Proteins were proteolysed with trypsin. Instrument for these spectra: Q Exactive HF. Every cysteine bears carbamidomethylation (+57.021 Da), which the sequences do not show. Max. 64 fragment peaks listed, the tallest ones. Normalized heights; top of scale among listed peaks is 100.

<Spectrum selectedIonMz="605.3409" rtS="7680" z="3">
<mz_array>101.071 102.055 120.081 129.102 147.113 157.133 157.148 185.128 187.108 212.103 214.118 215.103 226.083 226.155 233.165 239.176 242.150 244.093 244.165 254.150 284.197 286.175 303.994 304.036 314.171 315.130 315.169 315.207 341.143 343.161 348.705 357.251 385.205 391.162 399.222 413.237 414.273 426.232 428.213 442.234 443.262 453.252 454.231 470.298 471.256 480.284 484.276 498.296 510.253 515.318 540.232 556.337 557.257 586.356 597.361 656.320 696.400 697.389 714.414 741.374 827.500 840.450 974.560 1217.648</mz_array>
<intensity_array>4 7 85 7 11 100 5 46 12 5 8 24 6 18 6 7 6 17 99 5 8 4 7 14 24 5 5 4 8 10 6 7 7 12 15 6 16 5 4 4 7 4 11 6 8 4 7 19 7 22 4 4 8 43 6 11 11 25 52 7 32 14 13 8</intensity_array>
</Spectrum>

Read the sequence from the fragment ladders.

Precursor m/z 605.3409 at 3+ works out to 1813.001 Da neutral mass.

In the y series, reading runs from the C-terminus and begins at water plus a proton (19.018):
y1 147.113: +128.095 = K
y2 244.165: +97.052 = P
y3 357.251: +113.086 = L/I
y4 414.273: +57.022 = G
y5 515.318: +101.045 = T
y6 586.356: +71.038 = A
y7 714.414: +128.058 = Q
y8 827.500: +113.086 = L/I
y9 974.560: +147.060 = F
y11 1217.648: +243.088 = a gap that fits D + Q, or E + N, or G + W (order open)
From the final y ion to the whole peptide (MH+): 596.36 = an unresolved gap

In the b series, reading runs from the N-terminus and begins at a proton (1.007):
b2 185.128: +184.121 = a gap that fits A + L/I (order open)
b3 284.197: +99.069 = V
b4 399.222: +115.025 = D
b5 498.296: +99.074 = V
b6 597.361: +99.065 = V
b8 840.450: +243.089 = a gap that fits D + Q, or E + N, or G + W (order open)

Putting the steps together: <gap 184.121>VDVV<gap 243.089>FLQATGLPK. This is not a full sequence. Any L could be I.

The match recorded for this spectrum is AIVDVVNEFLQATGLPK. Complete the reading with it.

184.121: AI, 184.121 by calculation
243.089: NE, 243.086 by calculation
Calculated mass 1812.999 Da; observed 1813.001 Da.

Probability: 0.99
Interpreted peaks: 101.071 [imm(Q)], 102.055 [imm(E)], 120.081 [imm(F)], 129.102 [y1-H2O+], 147.113 [y1+], 157.133 [a2+], 185.128 [b2+], 187.108 [internal-VD-CO], 214.118 [internal-VN], 215.103 [internal-VD], 226.083 [internal-NE-H2O], 226.155 [y2-H2O+], 242.150 [internal-LQ], 244.093 [internal-NE], 244.165 [y2+], 284.197 [b3+], 314.171 [internal-VDV], 343.161 [internal-VNE], 348.705 [y7-H2O++], 357.251 [y3+], 391.162 [internal-NEF], 399.222 [b4+], 413.237 [internal-VDVV], 414.273 [y4+], 428.213 [internal-DVVN], 470.298 [a5+], 480.284 [b5-H2O+], 498.296 [b5+], 515.318 [y5+], 586.356 [y6+], 597.361 [b6+], 696.400 [y7-H2O+], 697.389 [y7-NH3+], 714.414 [y7+], 827.500 [y8+], 840.450 [b8+], 974.560 [y9+], 1217.648 [y11+]